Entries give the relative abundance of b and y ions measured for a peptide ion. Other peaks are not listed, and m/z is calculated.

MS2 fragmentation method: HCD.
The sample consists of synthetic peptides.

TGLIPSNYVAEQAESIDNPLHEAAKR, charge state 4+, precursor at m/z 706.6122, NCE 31
mz 159.076 intens 106 "b2"
mz 175.119 intens 137 "y1"
mz 272.160 intens 1000 "b3"
mz 303.214 intens 23 "y2"
mz 356.198 intens 34 "y6++"
mz 374.251 intens 35 "y3"
mz 385.245 intens 320 "b4"
mz 445.288 intens 60 "y4"
mz 461.267 intens 96 "y8++"
mz 518.288 intens 176 "y9++"
mz 574.331 intens 115 "y5"
mz 575.802 intens 229 "y10++"
mz 632.344 intens 185 "y11++"
mz 675.860 intens 562 "y12++"
mz 683.372 intens 119 "b7"
mz 711.390 intens 134 "y6"
mz 740.381 intens 554 "y13++"
mz 775.900 intens 593 "y14++"
mz 813.735 intens 382 "y22+++"
mz 824.474 intens 30 "y7"
mz 839.929 intens 238 "y15++"
mz 846.436 intens 169 "b8"
mz 851.430 intens 62 "y23+++"
mz 904.450 intens 235 "y16++"
mz 921.526 intens 156 "y8"
mz 939.969 intens 476 "y17++"
mz 945.504 intens 96 "b9"
mz 989.503 intens 167 "y18++"
mz 1016.541 intens 61 "b10"
mz 1035.569 intens 78 "y9"
mz 1071.035 intens 52 "y19++"
mz 1128.056 intens 52 "y20++"
mz 1150.596 intens 60 "y10"
mz 1171.572 intens 55 "y21++"

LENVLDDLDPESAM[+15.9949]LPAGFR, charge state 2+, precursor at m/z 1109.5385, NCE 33
mz 175.119 intens 127 "y1"
mz 243.134 intens 292 "b2"
mz 357.177 intens 770 "b3"
mz 379.209 intens 67 "y3"
mz 456.245 intens 379 "b4"
mz 547.299 intens 625 "y5"
mz 569.329 intens 76 "b5"
mz 660.383 intens 114 "y6"
mz 684.356 intens 62 "b6"
mz 799.383 intens 89 "b7"
mz 807.418 intens 78 "y7"
mz 878.455 intens 72 "y8"
mz 965.487 intens 137 "y9"
mz 1191.583 intens 1000 "y11"
mz 1306.610 intens 246 "y12"
mz 1649.748 intens 146 "y15"
mz 1762.832 intens 85 "y16"

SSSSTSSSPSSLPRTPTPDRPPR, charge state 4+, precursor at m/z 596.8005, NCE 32
mz 175.071 intens 218 "b2"
mz 175.119 intens 22 "y1"
mz 262.103 intens 26 "b3"
mz 263.166 intens 162 "y4++"
mz 349.135 intens 11 "b4"
mz 369.224 intens 26 "y3"
mz 419.730 intens 8 "y7++"
mz 468.257 intens 7 "y8++"
mz 518.780 intens 17 "y9++"
mz 525.326 intens 39 "y4"
mz 526.290 intens 7 "y14+++"
mz 558.641 intens 475 "y15+++"
mz 587.652 intens 363 "y16+++"
mz 616.662 intens 575 "y17+++"
mz 645.357 intens 47 "y11++"
mz 645.673 intens 1000 "y18+++"
mz 679.355 intens 531 "y19+++"
mz 701.899 intens 11 "y12++"
mz 708.366 intens 355 "y20+++"
mz 737.377 intens 263 "y21+++"
mz 745.415 intens 17 "y13++"
mz 788.931 intens 38 "y14++"
mz 837.458 intens 203 "y15++"
mz 838.453 intens 78 "y7"
mz 880.974 intens 47 "y16++"
mz 924.490 intens 53 "y17++"
mz 968.006 intens 38 "y18++"
mz 1018.530 intens 9 "y19++"

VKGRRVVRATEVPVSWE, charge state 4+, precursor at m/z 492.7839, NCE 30
mz 148.060 intens 565 "y1"
mz 334.140 intens 136 "y2"
mz 418.258 intens 92 "b11+++"
mz 421.172 intens 11 "y3"
mz 451.281 intens 279 "b12+++"
mz 483.632 intens 613 "b13+++"
mz 516.655 intens 596 "b14+++"
mz 545.665 intens 1000 "b15+++"
mz 607.692 intens 166 "b16+++"
mz 626.883 intens 41 "b11++"
mz 676.418 intens 279 "b12++"
mz 774.478 intens 163 "b14++"
mz 817.994 intens 85 "b15++"

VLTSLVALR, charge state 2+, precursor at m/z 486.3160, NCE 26
mz 175.119 intens 20 "y1"
mz 213.160 intens 312 "b2"
mz 286.200 intens 7 "y5++"
mz 288.203 intens 16 "y2"
mz 314.207 intens 58 "b3"
mz 359.240 intens 82 "y3"
mz 380.240 intens 43 "y7++"
mz 401.239 intens 22 "b4"
mz 436.782 intens 14 "y8++"
mz 458.309 intens 195 "y4"
mz 514.324 intens 20 "b5"
mz 571.393 intens 115 "y5"
mz 613.392 intens 6 "b6"
mz 658.425 intens 234 "y6"
mz 684.429 intens 3 "b7"
mz 759.472 intens 1000 "y7"
mz 872.556 intens 76 "y8"